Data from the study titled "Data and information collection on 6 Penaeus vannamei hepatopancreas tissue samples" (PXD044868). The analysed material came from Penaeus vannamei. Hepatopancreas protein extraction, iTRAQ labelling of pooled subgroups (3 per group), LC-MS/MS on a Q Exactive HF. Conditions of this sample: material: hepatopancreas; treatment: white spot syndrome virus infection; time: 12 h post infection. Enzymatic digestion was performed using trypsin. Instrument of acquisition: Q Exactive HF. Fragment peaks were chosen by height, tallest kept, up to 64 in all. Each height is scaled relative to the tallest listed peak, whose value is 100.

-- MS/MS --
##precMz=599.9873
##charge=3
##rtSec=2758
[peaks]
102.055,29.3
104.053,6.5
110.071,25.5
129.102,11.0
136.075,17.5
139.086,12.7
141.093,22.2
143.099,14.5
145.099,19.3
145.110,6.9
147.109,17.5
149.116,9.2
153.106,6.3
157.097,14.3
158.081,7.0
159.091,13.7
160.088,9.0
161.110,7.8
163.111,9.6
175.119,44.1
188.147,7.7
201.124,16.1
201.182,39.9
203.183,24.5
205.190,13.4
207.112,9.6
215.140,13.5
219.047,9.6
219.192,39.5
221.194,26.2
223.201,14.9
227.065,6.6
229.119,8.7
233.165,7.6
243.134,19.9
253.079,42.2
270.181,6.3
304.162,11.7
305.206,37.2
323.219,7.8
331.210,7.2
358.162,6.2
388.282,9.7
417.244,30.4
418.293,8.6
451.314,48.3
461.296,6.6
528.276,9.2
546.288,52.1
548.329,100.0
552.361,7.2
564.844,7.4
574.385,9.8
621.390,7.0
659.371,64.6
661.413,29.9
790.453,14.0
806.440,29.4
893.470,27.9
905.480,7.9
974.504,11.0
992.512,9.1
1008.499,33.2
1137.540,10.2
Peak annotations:
548.33	b2
659.37	y5
546.29	y4
175.12	y1
1008.50	y8
417.24	y3
661.41	b3
806.44	y6
102.06	immonium E
893.47	y7
243.13	int(LE)
201.12	int(DL-28)
790.45	b4
215.14	int(LE-28)
304.16	y2
974.50	b6-18
1137.54	y9
528.28	y4-18
992.51	b6
229.12	int(DL)
905.48	b5
331.21	b3^2+
358.16	int(DLE)
Sequence: K(itraq8)DLEDSFLELER
ID confidence: 99%
PTMs: an iTRAQ 8-plex tag on K1
Elemental formula: C72[13C]7H128N19[15N]O27
Calculated mass: 1796.9463 Da
Cleavages seen: 10 of 11
Source protein: Cadherin domain-containing protein (C7M84_013426, A0A423SW38)
Protein positions: 324-335
Organism: Penaeus vannamei
Precursor neutral mass: 1796.940 Da